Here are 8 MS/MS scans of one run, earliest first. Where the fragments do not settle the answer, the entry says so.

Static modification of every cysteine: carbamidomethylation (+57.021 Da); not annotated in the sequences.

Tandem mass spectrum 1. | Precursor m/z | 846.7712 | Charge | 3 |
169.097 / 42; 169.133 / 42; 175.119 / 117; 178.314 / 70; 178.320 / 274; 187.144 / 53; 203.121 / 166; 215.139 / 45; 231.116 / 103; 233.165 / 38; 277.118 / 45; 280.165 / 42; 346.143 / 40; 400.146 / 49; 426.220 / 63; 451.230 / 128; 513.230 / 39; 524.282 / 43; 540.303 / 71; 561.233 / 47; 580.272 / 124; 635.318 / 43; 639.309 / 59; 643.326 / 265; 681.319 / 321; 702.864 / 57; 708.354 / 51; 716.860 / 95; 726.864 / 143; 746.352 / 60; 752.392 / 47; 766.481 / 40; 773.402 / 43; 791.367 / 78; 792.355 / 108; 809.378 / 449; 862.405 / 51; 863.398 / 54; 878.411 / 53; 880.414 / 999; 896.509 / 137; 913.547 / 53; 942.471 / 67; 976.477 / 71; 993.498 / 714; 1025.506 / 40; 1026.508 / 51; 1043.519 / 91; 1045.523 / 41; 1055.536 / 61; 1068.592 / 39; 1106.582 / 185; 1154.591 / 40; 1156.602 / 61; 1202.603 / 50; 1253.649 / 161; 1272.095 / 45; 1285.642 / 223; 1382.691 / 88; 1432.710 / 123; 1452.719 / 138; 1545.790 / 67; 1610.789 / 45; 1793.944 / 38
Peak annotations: 175.119 -> y1 +R | 426.220 -> y3 +HN | 896.509 -> y7 | 1068.592 -> y9 +AT | 1452.719 -> y13 | 726.864 -> y13 2+ | 1610.789 -> y15 +GT | 400.146 -> b4-H2O | 513.230 -> b5-H2O
Peptide: DSQSLVLAIGTPGDDATPFLIHNR with an M+1 precursor 90%
Chemical formula: C111H177N31O37; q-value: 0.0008; Residues the ladder does not order: D1-I9, G10-T11, P12-D15, A16-T17, P18-I21, H22-N23

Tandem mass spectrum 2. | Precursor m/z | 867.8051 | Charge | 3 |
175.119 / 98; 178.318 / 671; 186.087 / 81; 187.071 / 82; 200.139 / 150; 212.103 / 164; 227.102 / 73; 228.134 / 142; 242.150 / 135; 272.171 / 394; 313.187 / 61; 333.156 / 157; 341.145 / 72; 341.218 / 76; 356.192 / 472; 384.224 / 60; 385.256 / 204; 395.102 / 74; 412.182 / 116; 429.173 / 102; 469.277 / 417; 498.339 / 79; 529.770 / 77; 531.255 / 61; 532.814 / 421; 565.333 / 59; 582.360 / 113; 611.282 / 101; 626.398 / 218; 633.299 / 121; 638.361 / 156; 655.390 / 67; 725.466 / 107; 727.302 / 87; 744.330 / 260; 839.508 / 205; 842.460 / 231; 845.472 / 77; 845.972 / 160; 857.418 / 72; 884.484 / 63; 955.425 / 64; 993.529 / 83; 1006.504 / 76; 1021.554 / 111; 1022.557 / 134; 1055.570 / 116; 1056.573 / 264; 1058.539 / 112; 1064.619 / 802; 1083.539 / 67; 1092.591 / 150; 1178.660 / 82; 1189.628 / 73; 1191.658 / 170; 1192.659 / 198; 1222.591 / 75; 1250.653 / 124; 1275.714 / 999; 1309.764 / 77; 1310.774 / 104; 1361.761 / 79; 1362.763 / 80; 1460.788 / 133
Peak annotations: 175.119 -> y1 +R | 272.171 -> y2 +P | 385.256 -> y3 +I | 498.339 -> y4 +I | 626.398 -> y5 +Q | 725.466 -> y6 +V | 839.508 -> y7 +N | 1064.619 -> y9 +PQ | 532.814 -> y9 2+ | 1178.660 -> y10 +N | 1275.714 -> y11 +P | 638.361 -> y11 2+ | 1460.788 -> y13 +GQ | 228.134 -> b2 +NL | 356.192 -> b3 +Q | 469.277 -> b4 +I | 582.360 -> b5 +L | 993.529 -> b9 | 565.333 -> b5-NH3 | 200.139 -> a2 | 186.087 -> internal-NA | 212.103 -> internal-PN | 227.102 -> internal-PE | 242.150 -> internal-LQ | 333.156 -> internal-NAF | 341.145 -> internal-PEN | 341.218 -> internal-VQI | 412.182 -> internal-PENA
Peptide: NLQILPENAFGQPNPQNVQIIPR with an M+1 precursor 99%
Chemical formula: C116H186N34O34; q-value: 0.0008; Residues the ladder does not order: N1-L2, P6-A9, G11-Q12, P15-Q16

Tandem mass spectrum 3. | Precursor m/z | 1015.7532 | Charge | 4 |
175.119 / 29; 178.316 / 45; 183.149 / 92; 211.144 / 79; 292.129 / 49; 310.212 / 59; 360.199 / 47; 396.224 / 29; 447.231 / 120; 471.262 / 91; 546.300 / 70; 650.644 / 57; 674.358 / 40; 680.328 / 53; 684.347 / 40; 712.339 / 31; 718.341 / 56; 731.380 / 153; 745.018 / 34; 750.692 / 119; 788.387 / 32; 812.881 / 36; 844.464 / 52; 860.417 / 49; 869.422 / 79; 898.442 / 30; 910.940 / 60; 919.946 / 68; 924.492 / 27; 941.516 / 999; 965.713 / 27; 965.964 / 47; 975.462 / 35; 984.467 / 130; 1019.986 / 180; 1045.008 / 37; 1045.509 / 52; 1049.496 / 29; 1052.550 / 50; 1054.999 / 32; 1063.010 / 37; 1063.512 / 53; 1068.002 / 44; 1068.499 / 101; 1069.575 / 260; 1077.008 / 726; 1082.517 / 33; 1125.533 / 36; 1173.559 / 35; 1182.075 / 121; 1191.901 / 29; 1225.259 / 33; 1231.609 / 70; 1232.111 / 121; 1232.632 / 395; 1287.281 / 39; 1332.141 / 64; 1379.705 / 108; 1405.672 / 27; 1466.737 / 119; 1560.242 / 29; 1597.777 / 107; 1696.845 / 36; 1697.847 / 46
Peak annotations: 175.119 -> y1 +R | 360.199 -> y3 +GQ | 447.231 -> y4 +S | 546.300 -> y5 +V | 674.358 -> y6 +Q | 731.380 -> y7 +G | 844.464 -> y8 +L | 941.516 -> y9 +P | 471.262 -> y9 2+ | 1069.575 -> y10 +Q | 1232.632 -> y11 +Y | 1379.705 -> y12 +F | 1466.737 -> y13 +S | 1597.777 -> y14 +M | 1696.845 -> y15 +V | 684.347 -> b7 | 898.442 -> b9 +VD | 712.339 -> b13 2+ | 812.881 -> b15 2+ +NS | 869.422 -> b16 2+ +L | 919.946 -> b17 2+ +T | 984.467 -> b18 2+ +E | 1019.986 -> b19 2+ +A | 680.328 -> b19 3+ | 1077.008 -> b20 2+ +N | 718.341 -> b20 3+ | 1125.533 -> b21 2+ +P | 750.692 -> b21 3+ | 1182.075 -> b22 2+ +L | 788.387 -> b22 3+ | 1231.609 -> b23 2+ +V | 924.492 -> y9-NH3 | 1052.550 -> y10-NH3 | 1405.672 -> b13-H2O | 860.417 -> b16-H2O 2+ | 910.940 -> b17-H2O 2+ | 975.462 -> b18-H2O 2+ | 1068.002 -> b20-H2O 2+ | 1068.499 -> b20-NH3 2+ | 1173.559 -> b22-NH3 2+ | 1332.141 -> b25-NH3 2+ | 183.149 -> internal-PL-CO | 211.144 -> internal-PL | 292.129 -> internal-YQ | 310.212 -> internal-PLV | 396.224 -> internal-ANPL | 1232.111 -> b23 2+ M+1 | 1697.847 -> y15 M+1
Peptide: FAAHSAVVDM(ox)QHLNSLTEANPLVMSFYQPLGQVSGQR with an M+1 precursor 98%
Chemical formula: C178H276N50O55S2; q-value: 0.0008; Residues the ladder does not order: F1-V7, V8-D9, M10-L13, N14-S15, G35-Q36

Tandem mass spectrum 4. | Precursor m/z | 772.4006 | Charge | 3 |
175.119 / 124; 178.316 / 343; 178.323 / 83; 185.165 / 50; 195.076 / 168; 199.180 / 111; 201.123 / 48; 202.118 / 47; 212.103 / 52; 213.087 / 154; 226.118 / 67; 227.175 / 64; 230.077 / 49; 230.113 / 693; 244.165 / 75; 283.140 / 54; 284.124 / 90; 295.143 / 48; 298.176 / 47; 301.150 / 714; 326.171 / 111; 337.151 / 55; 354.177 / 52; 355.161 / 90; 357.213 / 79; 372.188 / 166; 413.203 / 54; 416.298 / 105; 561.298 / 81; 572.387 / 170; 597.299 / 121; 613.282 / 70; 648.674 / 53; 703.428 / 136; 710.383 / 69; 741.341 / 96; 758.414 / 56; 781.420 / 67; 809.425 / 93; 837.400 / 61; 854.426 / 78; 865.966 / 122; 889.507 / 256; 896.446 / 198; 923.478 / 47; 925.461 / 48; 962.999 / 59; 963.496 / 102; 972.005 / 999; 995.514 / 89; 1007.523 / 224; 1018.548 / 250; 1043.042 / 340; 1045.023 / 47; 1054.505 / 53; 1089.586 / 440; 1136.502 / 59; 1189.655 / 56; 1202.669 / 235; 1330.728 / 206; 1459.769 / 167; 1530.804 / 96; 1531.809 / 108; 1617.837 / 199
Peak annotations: 175.119 -> y1 +R | 416.298 -> y3 +LK | 572.387 -> y5 +GV | 703.428 -> y6 +M | 889.507 -> y7 +W | 1018.548 -> y8 +E | 1089.586 -> y9 +A | 1202.669 -> y10 +L | 1330.728 -> y11 +Q | 1459.769 -> y12 +E | 1530.804 -> y13 +A | 1617.837 -> y14 +S | 809.425 -> y14 2+ | 865.966 -> y15 2+ +I | 923.478 -> y16 2+ +D | 972.005 -> y17 2+ +P | 1007.523 -> y18 2+ +A | 1043.042 -> y19 2+ +A | 230.113 -> b2 +TQ | 301.150 -> b3 +A | 372.188 -> b4 +A | 962.999 -> y17-H2O 2+ | 963.496 -> y17-NH3 2+ | 212.103 -> b2-H2O | 213.087 -> b2-NH3 | 283.140 -> b3-H2O | 284.124 -> b3-NH3 | 354.177 -> b4-H2O | 355.161 -> b4-NH3 | 202.118 -> a2 | 201.123 -> internal-IS | 326.171 -> internal-PDI | 413.203 -> internal-PDIS | 613.282 -> internal-PDISAE | 1531.809 -> y13 M+1
Peptide: TQAAPDISAEQLAEWMGVLKR with an M+1 precursor 99%
Chemical formula: C101H164N28O32S; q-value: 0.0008; Residues the ladder does not order: T1-Q2, G17-V18, L19-K20

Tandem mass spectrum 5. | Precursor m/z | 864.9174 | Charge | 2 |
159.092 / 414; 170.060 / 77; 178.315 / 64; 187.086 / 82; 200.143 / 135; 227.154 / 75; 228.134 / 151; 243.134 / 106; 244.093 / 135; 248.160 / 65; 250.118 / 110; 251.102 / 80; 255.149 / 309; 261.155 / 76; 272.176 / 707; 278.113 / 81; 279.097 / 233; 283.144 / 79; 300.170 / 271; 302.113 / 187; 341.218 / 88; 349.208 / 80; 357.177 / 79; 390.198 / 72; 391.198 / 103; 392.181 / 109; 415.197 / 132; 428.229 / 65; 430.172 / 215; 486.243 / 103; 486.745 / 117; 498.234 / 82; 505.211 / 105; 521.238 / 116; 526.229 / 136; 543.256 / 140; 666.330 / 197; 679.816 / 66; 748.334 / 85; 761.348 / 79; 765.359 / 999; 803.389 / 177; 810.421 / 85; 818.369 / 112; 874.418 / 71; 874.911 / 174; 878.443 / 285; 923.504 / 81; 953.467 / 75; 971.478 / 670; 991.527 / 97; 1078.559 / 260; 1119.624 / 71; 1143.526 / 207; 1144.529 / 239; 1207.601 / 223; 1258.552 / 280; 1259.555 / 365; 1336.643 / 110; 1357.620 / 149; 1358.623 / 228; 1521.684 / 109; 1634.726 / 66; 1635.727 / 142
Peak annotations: 261.155 -> y2 +NK | 390.198 -> y3 +E | 521.238 -> y4 +M | 765.359 -> y6 +PF | 878.443 -> y7 +L | 991.527 -> y8 +L | 1078.559 -> y9 +S | 1336.643 -> y11 +EE | 279.097 -> b2 +YD | 392.181 -> b3 +L | 748.334 -> y6-NH3 | 251.102 -> a2 | 505.211 -> internal-PFME
Peptide: YDLEESLLPFMENK with an M+1 precursor 99%
Chemical formula: C78H118N16O26S; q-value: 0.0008; Residues the ladder does not order: Y1-D2, P9-F10, N13-K14

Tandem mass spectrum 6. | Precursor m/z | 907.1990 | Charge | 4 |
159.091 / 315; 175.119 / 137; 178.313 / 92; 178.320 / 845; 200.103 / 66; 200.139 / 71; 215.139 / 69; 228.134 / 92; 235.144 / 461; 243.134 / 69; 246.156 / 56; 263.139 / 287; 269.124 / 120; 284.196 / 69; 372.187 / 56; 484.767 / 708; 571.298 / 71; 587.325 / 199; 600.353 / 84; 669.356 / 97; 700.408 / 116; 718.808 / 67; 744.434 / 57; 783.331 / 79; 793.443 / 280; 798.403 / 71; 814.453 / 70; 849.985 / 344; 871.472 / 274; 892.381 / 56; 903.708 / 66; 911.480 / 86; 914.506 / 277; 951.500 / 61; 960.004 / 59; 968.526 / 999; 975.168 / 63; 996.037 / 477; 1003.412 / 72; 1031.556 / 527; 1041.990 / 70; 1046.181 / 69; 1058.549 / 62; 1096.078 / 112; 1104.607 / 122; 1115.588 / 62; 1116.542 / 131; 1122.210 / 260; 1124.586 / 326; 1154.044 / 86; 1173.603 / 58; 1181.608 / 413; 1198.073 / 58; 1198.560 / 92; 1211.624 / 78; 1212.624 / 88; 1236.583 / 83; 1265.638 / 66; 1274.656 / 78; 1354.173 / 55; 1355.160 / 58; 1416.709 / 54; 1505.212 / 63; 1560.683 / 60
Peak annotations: 175.119 -> y1 +R | 246.156 -> y2 +A | 587.325 -> y5 +NQV | 700.408 -> y6 +I | 814.453 -> y7 +N | 871.472 -> y8 +G | 968.526 -> y9 +P | 484.767 -> y9 2+ | 1211.624 -> y11 +GW | 243.134 -> b2 +LE | 669.356 -> b8 | 798.403 -> b9 +E | 911.480 -> b10 +L | 1058.549 -> b11 +F | 951.500 -> y9-NH3 | 1212.624 -> b13-H2O | 1198.073 -> b24-H2O 2+ | 1198.560 -> b24-NH3 2+ | 215.139 -> a2 | 200.103 -> internal-AGA | 269.124 -> internal-PGN | 372.187 -> internal-TAAQ | 159.091 -> Imm-W
Peptide: LEGAGAGIELFTAAQISDIHESSDGWPGNINQVAR with an M+2 precursor 80% or LEGAGAGIELFTAAQ(deam)ISDIHESSDGWPGNINQVAR with an M+1 precursor 10%

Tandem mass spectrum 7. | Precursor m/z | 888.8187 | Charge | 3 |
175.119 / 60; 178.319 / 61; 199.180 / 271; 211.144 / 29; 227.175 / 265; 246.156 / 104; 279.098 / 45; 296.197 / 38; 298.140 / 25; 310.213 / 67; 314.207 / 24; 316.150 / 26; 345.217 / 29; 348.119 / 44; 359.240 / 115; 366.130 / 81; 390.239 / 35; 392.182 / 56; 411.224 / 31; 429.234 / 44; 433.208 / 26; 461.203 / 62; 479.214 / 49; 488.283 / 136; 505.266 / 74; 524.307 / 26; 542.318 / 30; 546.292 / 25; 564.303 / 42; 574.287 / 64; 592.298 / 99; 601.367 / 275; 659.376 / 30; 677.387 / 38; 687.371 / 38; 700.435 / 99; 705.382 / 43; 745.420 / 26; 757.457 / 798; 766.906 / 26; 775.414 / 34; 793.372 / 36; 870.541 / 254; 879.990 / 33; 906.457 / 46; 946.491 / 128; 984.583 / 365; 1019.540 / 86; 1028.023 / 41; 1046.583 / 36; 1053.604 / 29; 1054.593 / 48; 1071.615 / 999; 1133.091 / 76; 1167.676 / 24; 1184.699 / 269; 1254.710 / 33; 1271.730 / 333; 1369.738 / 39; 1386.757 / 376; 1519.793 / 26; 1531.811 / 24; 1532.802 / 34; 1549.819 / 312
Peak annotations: 175.119 -> y1 +R | 745.420 -> y6 | 1046.583 -> y9 +TTV | 1519.793 -> y14 | 946.491 -> y17 2+ +PQF | 1028.023 -> y18 2+ +Y | 1133.091 -> y20 2+ +PL | 310.213 -> b3-H2O
Peptide: ITLAPLYPQFADSTVTTVIEEAKR with an M+1 precursor 45% or ITIAPLYPQFADSTVTTVIEEAKR with an M+1 precursor 45%

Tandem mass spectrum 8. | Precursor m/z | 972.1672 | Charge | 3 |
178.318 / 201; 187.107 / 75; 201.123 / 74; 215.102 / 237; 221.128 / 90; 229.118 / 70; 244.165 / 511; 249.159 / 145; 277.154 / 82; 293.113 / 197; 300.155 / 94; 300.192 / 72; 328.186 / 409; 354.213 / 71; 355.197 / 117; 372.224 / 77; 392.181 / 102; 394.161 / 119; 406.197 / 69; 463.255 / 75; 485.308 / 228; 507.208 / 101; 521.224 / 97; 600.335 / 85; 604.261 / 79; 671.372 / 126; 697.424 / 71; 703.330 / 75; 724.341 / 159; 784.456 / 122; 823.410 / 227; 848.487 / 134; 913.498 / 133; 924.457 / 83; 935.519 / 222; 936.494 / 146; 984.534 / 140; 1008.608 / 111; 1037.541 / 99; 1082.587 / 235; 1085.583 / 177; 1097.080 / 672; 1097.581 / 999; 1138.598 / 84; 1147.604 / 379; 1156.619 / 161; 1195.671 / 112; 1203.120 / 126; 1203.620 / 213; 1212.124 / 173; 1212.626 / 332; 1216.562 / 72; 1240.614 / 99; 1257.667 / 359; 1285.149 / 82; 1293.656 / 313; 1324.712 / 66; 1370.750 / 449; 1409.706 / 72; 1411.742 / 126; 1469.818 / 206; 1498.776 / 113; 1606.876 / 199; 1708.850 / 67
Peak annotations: 244.165 -> y2 +PK | 372.224 -> y3 +Q | 485.308 -> y4 +L | 600.335 -> y5 +D | 671.372 -> y6 +A | 784.456 -> y7 +L | 913.498 -> y8 +E | 984.534 -> y9 +A | 1085.583 -> y10 +T | 1156.619 -> y11 +A | 1257.667 -> y12 +T | 1370.750 -> y13 +I | 1469.818 -> y14 +V | 1606.876 -> y15 +H | 1097.080 -> y20 2+ | 1147.604 -> y21 2+ +T | 1212.124 -> y22 2+ +E | 1293.656 -> y23 2+ +Y | 215.102 -> b2 +VD | 328.186 -> b3 +I | 354.213 -> y3-H2O | 355.197 -> y3-NH3 | 1203.120 -> y22-H2O 2+ | 1203.620 -> y22-NH3 2+ | 1285.149 -> y23-NH3 2+ | 703.330 -> b6-H2O | 187.107 -> a2 | 300.192 -> a3 | 201.123 -> internal-DI-CO | 229.118 -> internal-DI | 249.159 -> internal-IY-CO | 277.154 -> internal-IY | 293.113 -> internal-YE | 300.155 -> internal-LAD | 392.181 -> internal-DIY | 394.161 -> internal-YET | 406.197 -> internal-IYE | 521.224 -> internal-DIYE | 724.341 -> internal-PFDNLH | 1097.581 -> y20 2+ M+1 | 1212.626 -> y22 2+ M+1
Peptide: VDIYETPFDNLHVITATAELADLQPK with an M+1 precursor 99%
Chemical formula: C132H205N31O43; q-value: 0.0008; Residues the ladder does not order: V1-D2, P7-L11, P25-K26

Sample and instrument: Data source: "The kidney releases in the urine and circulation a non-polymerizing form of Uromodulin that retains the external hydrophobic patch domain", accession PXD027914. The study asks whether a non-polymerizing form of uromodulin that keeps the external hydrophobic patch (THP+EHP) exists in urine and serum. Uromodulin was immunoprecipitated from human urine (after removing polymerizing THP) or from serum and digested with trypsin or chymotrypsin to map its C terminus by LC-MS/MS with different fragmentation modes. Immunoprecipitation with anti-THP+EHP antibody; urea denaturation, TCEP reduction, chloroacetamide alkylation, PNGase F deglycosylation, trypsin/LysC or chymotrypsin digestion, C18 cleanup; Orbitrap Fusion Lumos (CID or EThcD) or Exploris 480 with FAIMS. Sample details: organism: Homo sapiens; method: Orbitrap Fusion Lumos, trypsin digest, EThcD. Peptides were generated by digestion with trypsin. The technique used to fragment the peptides was HCD.